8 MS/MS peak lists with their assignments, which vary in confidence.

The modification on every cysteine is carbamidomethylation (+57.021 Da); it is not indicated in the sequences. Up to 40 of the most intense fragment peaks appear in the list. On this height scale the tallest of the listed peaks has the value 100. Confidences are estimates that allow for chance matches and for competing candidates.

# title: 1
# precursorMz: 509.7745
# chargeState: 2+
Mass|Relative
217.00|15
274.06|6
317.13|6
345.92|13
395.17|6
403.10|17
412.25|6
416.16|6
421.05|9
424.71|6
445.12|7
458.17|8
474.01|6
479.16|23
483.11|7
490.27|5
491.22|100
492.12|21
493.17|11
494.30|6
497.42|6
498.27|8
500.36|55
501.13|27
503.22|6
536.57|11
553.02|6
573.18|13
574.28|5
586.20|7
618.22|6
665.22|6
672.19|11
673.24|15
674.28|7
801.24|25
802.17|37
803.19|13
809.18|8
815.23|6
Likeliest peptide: TDESGIVLGK
Probability: 0.99
Neutral mass: 1017.534 Da
Annotated peaks:
217.00 → b2
317.13 → y3
345.92 → b3
416.16 → y4
500.36 → prec-H2O^2
586.20 → y6
673.24 → y7
674.28 → y7+i
802.17 → y8
803.19 → y8+i
815.23 → b8

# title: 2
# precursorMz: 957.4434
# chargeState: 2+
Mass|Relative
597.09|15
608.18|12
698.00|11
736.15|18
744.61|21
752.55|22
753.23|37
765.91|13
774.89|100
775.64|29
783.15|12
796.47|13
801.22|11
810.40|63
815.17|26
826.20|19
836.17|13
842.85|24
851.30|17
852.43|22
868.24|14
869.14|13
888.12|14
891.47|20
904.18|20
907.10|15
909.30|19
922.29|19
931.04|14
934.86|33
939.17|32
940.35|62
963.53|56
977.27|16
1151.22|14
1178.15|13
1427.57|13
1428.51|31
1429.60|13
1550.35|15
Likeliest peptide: FFAPEEMNVLETM(ox)PSR
Probability: 0.80
Not ruled out: FFAPEEM(ox)NVLETMPSR 0.10
Neutral mass: 1912.872 Da
Annotated peaks, assuming the first:
736.15 → y6
774.89 → y13^2
810.40 → y14^2
852.43 → b7

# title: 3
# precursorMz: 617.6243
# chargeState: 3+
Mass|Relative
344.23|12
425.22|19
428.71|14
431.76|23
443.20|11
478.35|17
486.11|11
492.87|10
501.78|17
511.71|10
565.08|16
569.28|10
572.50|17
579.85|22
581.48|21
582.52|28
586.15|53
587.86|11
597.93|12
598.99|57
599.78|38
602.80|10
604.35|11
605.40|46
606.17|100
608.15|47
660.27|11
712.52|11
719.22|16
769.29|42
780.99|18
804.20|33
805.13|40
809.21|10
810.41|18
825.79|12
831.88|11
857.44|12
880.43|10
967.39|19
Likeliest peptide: SQKPAEATASSDTVDESK
Probability: 0.90
Neutral mass: 1849.851 Da
Annotated peaks:
344.23 → b3
443.20 → b9^2
478.35 → y4
486.11 → b10^2
606.17 → y12^2
660.27 → y6-H2O
712.52 → b7
880.43 → y8
967.39 → y9

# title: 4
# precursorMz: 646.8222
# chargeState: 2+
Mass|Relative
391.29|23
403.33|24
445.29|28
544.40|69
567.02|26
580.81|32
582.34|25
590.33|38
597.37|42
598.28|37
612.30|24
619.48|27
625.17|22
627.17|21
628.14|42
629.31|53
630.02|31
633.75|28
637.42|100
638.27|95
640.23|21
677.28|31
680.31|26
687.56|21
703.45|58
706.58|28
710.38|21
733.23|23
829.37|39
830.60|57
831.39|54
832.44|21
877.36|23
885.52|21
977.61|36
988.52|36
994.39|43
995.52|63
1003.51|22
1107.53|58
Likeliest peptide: GQIYQNWIDR
Probability: 0.99
Neutral mass: 1291.630 Da
Annotated peaks:
403.33 → y3
445.29 → b4-NH3
590.33 → b5
703.45 → y5
831.39 → y6
832.44 → y6+i
994.39 → y7
1003.51 → b8
1107.53 → y8

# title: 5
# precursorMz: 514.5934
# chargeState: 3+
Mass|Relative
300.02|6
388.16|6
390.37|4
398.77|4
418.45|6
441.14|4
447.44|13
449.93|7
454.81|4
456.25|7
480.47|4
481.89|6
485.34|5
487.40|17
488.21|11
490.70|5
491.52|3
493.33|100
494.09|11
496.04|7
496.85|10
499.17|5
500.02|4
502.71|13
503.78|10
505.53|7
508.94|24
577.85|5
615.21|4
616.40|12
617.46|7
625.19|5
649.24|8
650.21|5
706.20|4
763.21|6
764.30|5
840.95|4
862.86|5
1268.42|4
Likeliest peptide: SM(ox)REEGGYEVIKK
Probability: 0.99
Neutral mass: 1540.758 Da
Annotated peaks:
388.16 → y3
390.37 → y6^2
447.44 → y8^2
454.81 → b8-H2O^2
487.40 → y4
502.71 → y9-H2O^2
508.94 → prec-H2O^3
577.85 → b10^2
616.40 → y5
649.24 → b5
706.20 → b6
763.21 → b7

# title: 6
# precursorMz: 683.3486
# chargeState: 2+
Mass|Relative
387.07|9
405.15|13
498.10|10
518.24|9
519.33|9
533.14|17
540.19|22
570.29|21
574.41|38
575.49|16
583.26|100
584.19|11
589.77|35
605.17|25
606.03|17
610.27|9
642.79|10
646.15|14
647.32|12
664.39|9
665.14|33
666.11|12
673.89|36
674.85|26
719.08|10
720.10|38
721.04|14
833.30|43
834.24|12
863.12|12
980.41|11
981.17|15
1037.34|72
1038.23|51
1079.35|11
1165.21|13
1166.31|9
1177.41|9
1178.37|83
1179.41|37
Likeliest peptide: SLQGFIDSLEEK
Probability: 0.99
Neutral mass: 1364.683 Da
Annotated peaks:
387.07 → y3-H2O
405.15 → y3
518.24 → y4
533.14 → b5
583.26 → y10^2
605.17 → y5
646.15 → b6
673.89 → prec-H2O^2
720.10 → y6
721.04 → y6+i
833.30 → y7
834.24 → y7+i
980.41 → y8
1037.34 → y9
1038.23 → y9+i

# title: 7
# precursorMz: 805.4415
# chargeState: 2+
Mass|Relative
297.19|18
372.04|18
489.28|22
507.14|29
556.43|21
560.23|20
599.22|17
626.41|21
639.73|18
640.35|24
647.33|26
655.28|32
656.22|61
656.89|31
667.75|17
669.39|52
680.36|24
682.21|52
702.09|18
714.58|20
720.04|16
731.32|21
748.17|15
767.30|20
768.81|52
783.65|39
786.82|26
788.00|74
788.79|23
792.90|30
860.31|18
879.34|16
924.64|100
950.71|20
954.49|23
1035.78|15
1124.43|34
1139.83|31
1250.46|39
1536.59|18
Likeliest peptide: VFILTQFNSASLNR
Probability: 0.90
Neutral mass: 1608.868 Da
Annotated peaks:
489.28 → y4
556.43 → b5-H2O
560.23 → y5
647.33 → y6
682.21 → y12^2
1250.46 → y11

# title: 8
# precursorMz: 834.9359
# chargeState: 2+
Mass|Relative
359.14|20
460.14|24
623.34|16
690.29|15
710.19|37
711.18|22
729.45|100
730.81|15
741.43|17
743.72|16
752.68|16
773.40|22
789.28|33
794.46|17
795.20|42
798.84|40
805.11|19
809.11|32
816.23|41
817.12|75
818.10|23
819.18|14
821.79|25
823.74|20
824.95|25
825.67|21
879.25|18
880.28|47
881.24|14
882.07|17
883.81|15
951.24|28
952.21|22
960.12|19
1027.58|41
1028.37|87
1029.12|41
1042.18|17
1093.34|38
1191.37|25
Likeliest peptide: VIMTSSVAAVSYTPSR
Probability: 0.90
Neutral mass: 1667.857 Da
Annotated peaks:
359.14 → y3
460.14 → y4
690.29 → a7
710.19 → y6
711.18 → y6+i
789.28 → b8
809.11 → y7
825.67 → prec-H2O^2
880.28 → y8
881.24 → y8+i
951.24 → y9
952.21 → y9+i
1028.37 → b11-H2O

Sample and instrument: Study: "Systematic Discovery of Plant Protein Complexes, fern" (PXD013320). Organism of origin: Ceratopteris richardii. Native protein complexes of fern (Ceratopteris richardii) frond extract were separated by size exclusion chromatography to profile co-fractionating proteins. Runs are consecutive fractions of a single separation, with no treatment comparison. Proteins were subjected to digestion with trypsin. Data were collected on Orbitrap Fusion. Fragment tolerance: 0.5 m/z.